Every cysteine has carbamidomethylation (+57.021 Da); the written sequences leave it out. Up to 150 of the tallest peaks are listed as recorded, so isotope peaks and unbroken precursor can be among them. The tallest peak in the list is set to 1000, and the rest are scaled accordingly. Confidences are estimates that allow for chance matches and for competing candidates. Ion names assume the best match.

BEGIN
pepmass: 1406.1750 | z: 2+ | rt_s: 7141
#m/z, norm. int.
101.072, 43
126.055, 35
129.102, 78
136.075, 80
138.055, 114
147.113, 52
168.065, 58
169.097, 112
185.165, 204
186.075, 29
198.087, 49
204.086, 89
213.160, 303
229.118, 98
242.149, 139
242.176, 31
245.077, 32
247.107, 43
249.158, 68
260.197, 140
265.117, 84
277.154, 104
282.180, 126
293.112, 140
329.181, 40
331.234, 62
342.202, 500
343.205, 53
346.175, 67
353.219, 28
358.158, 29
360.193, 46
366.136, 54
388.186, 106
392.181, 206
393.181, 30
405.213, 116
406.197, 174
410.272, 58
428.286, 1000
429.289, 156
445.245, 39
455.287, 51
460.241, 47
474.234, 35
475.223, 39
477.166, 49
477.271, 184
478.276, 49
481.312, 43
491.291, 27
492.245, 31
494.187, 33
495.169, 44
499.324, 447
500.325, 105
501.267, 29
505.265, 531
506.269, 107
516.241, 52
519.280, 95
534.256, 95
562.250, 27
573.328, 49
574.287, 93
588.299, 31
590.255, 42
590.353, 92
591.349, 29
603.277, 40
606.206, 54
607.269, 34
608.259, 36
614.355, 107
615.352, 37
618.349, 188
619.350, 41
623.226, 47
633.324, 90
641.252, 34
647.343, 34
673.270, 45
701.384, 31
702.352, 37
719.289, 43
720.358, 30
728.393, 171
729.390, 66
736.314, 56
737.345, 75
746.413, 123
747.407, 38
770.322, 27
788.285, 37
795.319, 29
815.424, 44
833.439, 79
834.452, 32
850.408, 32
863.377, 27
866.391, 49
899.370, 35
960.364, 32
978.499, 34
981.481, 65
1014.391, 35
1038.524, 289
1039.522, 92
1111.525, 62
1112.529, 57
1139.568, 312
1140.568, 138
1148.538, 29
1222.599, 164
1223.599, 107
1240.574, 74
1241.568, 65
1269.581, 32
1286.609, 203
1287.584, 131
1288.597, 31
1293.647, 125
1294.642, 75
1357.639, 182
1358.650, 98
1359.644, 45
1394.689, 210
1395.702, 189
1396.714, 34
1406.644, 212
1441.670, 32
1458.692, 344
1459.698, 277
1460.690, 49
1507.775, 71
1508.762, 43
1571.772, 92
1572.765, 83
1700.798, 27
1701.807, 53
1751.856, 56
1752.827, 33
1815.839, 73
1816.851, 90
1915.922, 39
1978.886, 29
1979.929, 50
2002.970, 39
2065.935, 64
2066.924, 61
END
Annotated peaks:
428.286	y4
505.265	b4
342.202	b3
499.324	y5
1458.692	y15
1139.568	y12
213.160	b2
1038.524	y11
1459.698	y15 iso1
1394.689	y15-CH4SO
392.181	int(VEY)
185.165	a2
1286.609	y13
1395.702	y15-CH4SO iso1
618.349	b5
477.271	a4
1357.639	y14
406.197	int(EYL)
728.393	y7
1222.599	y13-CH4SO
429.289	y4 iso1
260.197	y2
293.112	int(EY)
242.149	int(LQ)
1140.568	y12 iso1
282.180	int(PAL)
1293.647	y14-CH4SO
746.413	b6
405.213	int(YLQ)
169.097	int(AP)
1223.599	y13-CH4SO iso1
506.269	b4 iso1
614.355	y6
388.186	int(EYL-H2O)
500.325	y5 iso1
277.154	int(YL)
229.118	int(VE)
1358.650	y14 iso1
534.256	int(EYLQ)
590.353	a5
1571.772	y16
1039.522	y11 iso1
1816.851	y18 iso1
265.117	int(EY-CO)
1572.765	y16 iso1
136.075	Y immonium
833.439	b7
129.102	y1-H2O
1294.642	y14-CH4SO iso1
1240.574	b10
1815.839	y18
1507.775	y16-CH4SO
249.158	int(YL-CO)
729.390	y7 iso1
1241.568	b10 iso1
2065.935	y20
331.234	y3
1111.525	b9
2066.924	y20 iso1
1112.529	b9 iso1
343.205	b3 iso1
147.113	y1
1460.690	y15 iso2
478.276	a4 iso1
1359.644	y14 iso2
495.169	int(SYDE)
815.424	b7-H2O
101.072	Q immonium
619.350	b5 iso1
329.181	int(LQS)
978.499	b8-H2O
1396.714	y15-CH4SO iso2
494.187	int(QSYD)
1269.581	y13-NH3
245.077	int(DE)
1441.670	y15-NH3
492.245	int(YLQS)
393.181	int(VEY) iso1
358.158	int(DEI)
353.219	int(APAL)
Leading candidate: IVEYLQSYDEITAM[+15.9949]TGD[-18.0106]GVNDAPALK
Est. probability: 85%
Error: +1.2 ppm
Source protein: Sarcoplasmic/endoplasmic reticulum calcium ATPase 1 (Atp2a1, Q8R429)
Residues: 687-712
Taxon: Mus musculus
Precursor neutral mass: 2810.335 Da
Residues whose order the peaks leave open: I1-V2, G16-V19

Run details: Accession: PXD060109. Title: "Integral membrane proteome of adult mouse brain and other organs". Sample organism: Mus musculus. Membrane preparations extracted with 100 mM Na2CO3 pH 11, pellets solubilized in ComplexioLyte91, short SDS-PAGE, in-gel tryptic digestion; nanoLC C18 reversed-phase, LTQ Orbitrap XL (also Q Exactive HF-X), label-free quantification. The sample: genotype: wild type; material: skeletal muscle; extract: integral membrane fraction (carbonate-extracted); time: adult. Peptides were produced with trypsin as the protease.